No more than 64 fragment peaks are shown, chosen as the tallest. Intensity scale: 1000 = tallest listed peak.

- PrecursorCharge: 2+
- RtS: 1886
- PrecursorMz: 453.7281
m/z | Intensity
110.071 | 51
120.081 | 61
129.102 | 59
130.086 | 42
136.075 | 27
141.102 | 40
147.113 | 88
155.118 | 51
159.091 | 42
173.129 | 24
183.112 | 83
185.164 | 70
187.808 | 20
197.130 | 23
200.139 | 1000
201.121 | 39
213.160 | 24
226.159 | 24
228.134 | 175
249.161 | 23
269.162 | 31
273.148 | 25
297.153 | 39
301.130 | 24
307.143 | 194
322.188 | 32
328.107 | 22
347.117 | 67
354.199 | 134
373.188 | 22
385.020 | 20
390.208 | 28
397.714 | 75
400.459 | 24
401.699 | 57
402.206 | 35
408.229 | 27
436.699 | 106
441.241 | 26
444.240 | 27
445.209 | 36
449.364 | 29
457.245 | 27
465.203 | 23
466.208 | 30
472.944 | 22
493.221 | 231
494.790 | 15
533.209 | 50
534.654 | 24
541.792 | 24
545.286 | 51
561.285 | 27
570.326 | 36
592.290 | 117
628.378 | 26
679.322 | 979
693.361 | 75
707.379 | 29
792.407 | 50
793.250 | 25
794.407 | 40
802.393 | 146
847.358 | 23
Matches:
* NISVWC(+57.02)K 0.99
Mods: carbamidomethylation on C6; Chemical formula: C40H63N11O11S; Precursor error: -1.4 ppm; Bonds covered: 6 of 6; Order not fixed by the main ion series: none
What each peak is: 147.113: y1+, 307.143: y2+, 493.221: y3+, 592.290: y4+, 679.322: y5+, 792.407: y6+, 228.134: b2+, 129.102: y1-H2O+, 130.086: y1-NH3+, 297.153: b3-H2O+, 200.139: a2+, 173.129: IS-CO internal, 183.112: IS-H2O internal, 201.121: IS internal, 347.117: WC(+57.02) internal, 373.188: SVW internal, 159.091: imm. W

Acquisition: Experimental condition: run type: standard. Fragmentation used: HCD. The peptides are synthetic standards.